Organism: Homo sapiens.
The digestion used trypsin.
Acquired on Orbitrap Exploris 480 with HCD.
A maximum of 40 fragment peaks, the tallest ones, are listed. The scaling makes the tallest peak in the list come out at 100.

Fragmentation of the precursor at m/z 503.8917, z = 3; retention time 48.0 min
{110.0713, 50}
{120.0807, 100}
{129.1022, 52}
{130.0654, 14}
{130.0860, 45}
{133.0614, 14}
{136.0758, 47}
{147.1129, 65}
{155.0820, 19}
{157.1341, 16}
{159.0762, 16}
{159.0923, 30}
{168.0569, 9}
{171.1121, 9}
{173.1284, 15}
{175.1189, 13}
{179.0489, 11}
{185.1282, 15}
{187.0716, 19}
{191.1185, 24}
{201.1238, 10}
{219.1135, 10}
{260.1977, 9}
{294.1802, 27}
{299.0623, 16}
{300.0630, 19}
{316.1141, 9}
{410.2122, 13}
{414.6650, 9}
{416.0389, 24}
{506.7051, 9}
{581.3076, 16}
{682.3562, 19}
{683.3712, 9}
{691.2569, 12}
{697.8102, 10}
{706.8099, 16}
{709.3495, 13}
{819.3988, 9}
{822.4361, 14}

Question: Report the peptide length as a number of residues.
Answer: 12 residues long.

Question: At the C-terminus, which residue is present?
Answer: Lysine (K).

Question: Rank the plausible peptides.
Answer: PGEEYDHTTWFK
Match confidence: 99%

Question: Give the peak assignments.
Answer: immonium H (110.07); immonium F (120.08); y1-H2O (129.10); y1-NH3 (130.09); immonium Y (136.08); y1 (147.11); b2 (155.08); int(GE-CO) (159.08); immonium W (159.09); int(GE) (187.07); y2 (294.18); int(GEE) (316.11); y6²⁺ (410.21); b7²⁺ (414.67); b9-H2O²⁺ (506.71); y4 (581.31); y5 (682.36); b6 (691.26); y11-H2O²⁺ (697.81); y11²⁺ (706.81)

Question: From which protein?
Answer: Galactose mutarotase (GALM, Q96C23), residues 327 to 338.